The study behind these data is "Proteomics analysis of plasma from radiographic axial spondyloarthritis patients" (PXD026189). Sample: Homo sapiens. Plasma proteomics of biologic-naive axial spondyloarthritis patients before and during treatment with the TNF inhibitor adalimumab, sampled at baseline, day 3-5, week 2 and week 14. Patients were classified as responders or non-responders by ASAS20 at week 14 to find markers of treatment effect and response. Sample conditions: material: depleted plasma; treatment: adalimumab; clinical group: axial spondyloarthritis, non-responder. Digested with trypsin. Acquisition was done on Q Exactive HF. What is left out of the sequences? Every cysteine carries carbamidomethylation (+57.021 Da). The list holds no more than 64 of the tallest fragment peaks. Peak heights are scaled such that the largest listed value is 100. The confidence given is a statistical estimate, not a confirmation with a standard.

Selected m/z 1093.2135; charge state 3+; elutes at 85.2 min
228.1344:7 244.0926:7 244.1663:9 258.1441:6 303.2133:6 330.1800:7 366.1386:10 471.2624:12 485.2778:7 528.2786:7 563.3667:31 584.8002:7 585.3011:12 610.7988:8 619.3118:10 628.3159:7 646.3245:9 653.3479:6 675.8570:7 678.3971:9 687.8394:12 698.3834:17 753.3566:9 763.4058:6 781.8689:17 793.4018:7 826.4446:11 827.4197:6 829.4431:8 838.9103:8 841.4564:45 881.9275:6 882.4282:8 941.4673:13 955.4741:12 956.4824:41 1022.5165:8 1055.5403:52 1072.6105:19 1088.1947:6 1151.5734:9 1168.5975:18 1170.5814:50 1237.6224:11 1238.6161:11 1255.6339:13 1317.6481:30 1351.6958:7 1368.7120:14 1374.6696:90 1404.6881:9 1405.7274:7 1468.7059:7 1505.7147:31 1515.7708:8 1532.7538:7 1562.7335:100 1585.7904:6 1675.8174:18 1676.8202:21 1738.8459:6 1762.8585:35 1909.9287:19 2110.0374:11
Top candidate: NVKENIQDNISLFSLGMGFDVDYDFLKR
Certainty: confident, 99%
PTMs: none
Theoretical neutral mass: 3276.6125 Da
Mass error: +1.9 ppm
Share of listed intensity explained: 87%
From protein: Inter-alpha-trypsin inhibitor heavy chain H2 (ITIH2, P19823)
Fragment ions:
y13 1562.7335
y11 1374.6696
y8 1055.5403
y9 1170.5814
y6 841.4564
y7 956.4824
y15 1762.8585
y4 563.3667
y12 1505.7147
y10 1317.6481
y14+i 1676.8202
y16 1909.9287
y14 1675.8174
b10 1168.5975
b6 698.3834
y13(2+) 781.8689
b12 1368.7120
b11 1255.6339
b8 941.4673
b4 471.2624
y16(2+) 955.4741
y11(2+) 687.8394
b5 585.3011
y18 2110.0374
b11-NH3 1238.6161
b11-H2O 1237.6224
b7 826.4446
b11-H2O(2+) 619.3118
y12(2+) 753.3566
y5 678.3971
b10-NH3 1151.5734
b13 1515.7708
y15(2+)+i 882.4282
b10(2+) 584.8002
b11(2+) 628.3159
internal EN 244.0926
b14-NH3(2+) 793.4018
b12-NH3 1351.6958
y25(2+) 1468.7059
b12-H2O(2+) 675.8570
y8(2+) 528.2786
y26(2+) 1532.7538
internal NI 228.1344
y2 303.2133
internal KE 258.1441
y15(2+) 881.9275
b14-NH3 1585.7904